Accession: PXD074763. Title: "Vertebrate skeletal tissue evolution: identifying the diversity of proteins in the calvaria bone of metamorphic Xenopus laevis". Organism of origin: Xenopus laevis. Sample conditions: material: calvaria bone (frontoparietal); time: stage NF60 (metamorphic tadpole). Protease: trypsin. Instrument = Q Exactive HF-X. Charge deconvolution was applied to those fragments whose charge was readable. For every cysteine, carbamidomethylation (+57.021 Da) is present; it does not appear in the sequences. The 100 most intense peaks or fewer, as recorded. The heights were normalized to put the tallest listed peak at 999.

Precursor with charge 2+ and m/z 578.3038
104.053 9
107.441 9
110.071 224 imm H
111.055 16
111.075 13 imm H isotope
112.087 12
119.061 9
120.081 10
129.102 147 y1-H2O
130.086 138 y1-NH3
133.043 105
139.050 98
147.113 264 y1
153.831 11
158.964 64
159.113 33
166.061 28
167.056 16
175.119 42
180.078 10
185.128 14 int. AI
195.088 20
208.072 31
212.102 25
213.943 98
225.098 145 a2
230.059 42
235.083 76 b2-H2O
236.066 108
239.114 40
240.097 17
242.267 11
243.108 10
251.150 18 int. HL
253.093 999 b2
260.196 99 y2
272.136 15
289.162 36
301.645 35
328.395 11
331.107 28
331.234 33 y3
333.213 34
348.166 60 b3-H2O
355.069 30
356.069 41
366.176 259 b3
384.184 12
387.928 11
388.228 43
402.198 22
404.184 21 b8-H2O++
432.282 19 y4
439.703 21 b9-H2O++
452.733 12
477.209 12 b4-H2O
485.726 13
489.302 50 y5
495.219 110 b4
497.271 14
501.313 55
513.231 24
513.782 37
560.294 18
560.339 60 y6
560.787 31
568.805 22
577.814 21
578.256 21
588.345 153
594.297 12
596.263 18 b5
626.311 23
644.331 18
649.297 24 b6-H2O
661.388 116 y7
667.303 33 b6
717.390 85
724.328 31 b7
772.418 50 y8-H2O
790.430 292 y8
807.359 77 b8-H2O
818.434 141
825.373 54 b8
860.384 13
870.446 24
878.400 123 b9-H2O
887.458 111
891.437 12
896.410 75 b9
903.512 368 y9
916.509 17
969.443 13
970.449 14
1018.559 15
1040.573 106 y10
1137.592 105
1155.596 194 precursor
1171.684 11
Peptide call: DHLETAGTAIK
Confidence: confident
Other candidates: none
Modified residues: none
Theoretical neutral mass: 1154.5932 Da
Cleavages seen: 10 of 10